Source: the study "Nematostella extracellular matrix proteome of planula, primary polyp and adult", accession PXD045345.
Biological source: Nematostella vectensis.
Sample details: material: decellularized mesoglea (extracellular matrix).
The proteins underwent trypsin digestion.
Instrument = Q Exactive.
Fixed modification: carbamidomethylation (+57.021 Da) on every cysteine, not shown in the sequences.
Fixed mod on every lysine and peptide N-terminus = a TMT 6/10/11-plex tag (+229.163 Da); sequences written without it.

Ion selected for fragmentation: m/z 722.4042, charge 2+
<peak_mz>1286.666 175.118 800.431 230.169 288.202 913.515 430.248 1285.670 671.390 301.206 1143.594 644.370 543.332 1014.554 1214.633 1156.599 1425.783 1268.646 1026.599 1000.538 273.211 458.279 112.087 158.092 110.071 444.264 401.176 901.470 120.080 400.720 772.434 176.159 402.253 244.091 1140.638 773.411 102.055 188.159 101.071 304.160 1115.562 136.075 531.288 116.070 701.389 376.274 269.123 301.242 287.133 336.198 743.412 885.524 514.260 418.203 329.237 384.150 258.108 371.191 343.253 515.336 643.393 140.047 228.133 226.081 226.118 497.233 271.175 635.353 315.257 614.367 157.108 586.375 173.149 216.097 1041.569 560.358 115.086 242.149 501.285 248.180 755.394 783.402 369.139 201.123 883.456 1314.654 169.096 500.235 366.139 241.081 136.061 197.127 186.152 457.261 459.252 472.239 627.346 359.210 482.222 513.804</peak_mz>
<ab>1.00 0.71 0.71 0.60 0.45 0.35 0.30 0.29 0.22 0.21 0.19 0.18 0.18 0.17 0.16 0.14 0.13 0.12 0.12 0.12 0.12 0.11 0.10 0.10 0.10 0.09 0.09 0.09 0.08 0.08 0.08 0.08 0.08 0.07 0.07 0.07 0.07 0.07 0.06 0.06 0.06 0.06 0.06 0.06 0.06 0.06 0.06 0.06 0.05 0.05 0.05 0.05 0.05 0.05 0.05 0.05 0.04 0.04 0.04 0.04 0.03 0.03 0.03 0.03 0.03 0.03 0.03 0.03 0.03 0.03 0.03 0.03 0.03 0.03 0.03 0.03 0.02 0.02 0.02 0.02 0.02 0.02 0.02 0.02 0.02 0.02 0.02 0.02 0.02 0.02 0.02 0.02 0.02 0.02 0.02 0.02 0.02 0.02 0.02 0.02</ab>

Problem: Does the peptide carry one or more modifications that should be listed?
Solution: No modification to report.

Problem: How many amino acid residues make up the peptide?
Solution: It has 10 residues.

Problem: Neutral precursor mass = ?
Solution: Taking the proton mass 1.00728 off the m/z and then multiplying by 2 gives 1442.794 Da.

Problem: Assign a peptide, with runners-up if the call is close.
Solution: {"AELQEILNER": 0.99}

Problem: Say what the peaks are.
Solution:
175.118,y1
304.160,y2
418.203,y3
531.288,y4
644.370,y5
773.411,y6
901.470,y7
1014.554,y8
1143.594,y9
301.206,b1
430.248,b2
543.332,b3
671.390,b4
800.431,b5
913.515,b6
1026.599,b7
1140.638,b8
157.108,y1-H2O
158.092,y1-NH3
287.133,y2-NH3
401.176,y3-NH3
514.260,y4-NH3
627.346,y5-NH3
755.394,y6-H2O
883.456,y7-H2O
783.402,b5-NH3
273.211,a1
402.253,a2
515.336,a3
643.393,a4
772.434,a5
885.524,a6
216.097,int(NE-CO)
226.081,int(NE-H2O)
228.133,int(LN)
242.149,int(LQ)
244.091,int(NE)
258.108,int(QE)
371.191,int(ELQ)
500.235,int(ELQE)
101.071,imm Q
102.055,imm E
112.087,imm R-NH3
230.169,cleaved tag

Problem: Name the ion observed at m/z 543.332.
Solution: m/z 543.332: b3, the first 3 residues (AEL), charge 1+.

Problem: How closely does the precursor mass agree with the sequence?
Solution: We calculate m/z 722.4039, so the error is +0.4 ppm.